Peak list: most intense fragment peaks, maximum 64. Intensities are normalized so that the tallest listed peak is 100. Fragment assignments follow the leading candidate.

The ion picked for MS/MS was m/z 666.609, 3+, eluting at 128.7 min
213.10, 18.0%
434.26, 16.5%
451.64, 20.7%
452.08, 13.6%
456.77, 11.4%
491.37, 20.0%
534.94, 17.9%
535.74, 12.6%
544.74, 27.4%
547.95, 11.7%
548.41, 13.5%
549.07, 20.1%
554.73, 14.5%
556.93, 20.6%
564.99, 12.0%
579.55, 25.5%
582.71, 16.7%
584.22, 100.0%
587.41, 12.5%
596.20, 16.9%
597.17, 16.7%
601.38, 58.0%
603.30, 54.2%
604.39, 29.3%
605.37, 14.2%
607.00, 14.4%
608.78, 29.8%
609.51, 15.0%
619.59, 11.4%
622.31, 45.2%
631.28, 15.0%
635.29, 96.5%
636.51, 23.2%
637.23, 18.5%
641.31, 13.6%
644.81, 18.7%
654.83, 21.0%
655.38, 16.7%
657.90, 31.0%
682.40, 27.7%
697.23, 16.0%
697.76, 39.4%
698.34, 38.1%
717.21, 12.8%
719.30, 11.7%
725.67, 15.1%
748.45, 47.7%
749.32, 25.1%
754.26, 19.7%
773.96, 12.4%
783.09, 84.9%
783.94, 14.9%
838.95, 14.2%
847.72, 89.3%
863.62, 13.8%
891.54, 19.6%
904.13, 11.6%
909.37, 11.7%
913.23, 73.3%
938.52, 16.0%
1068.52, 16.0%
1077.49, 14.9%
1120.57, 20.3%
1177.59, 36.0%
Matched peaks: 548.41 y4+ | 635.29 y5+ | 748.45 y6+ | 554.73 y9++ | 582.71 y10++ | 697.76 y12++ | 754.26 y13++ | 783.09 y14++ | 847.72 y15++ | 913.23 y16++ | 434.26 b3+ | 491.37 b4+ | 719.30 b6+ | 891.54 b8+ | 682.40 b12++ | 749.32 y6+ iso1
Best hit: (ac)-MMEGLDDGPDFLSEEDR - 99%
Explained intensity: 37% | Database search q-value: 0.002 | Source protein: Sorting nexin-6 (Snx6, Q6P8X1) | Residues: 1-17 | Measured neutral mass: 1996.805 Da

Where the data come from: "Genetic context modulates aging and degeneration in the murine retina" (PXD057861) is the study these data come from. In terms of species, the sample is from Mus musculus. Conditions of this sample: material: retina; mixed conditions: nine mouse strains at 4, 12 and 18 months, both sexes, plus pooled carrier channel. Proteins were proteolysed with trypsin. MS/MS on Orbitrap Eclipse, fragmentation by CID. Low-resolution MS/MS; allow 0.5 m/z on fragment masses.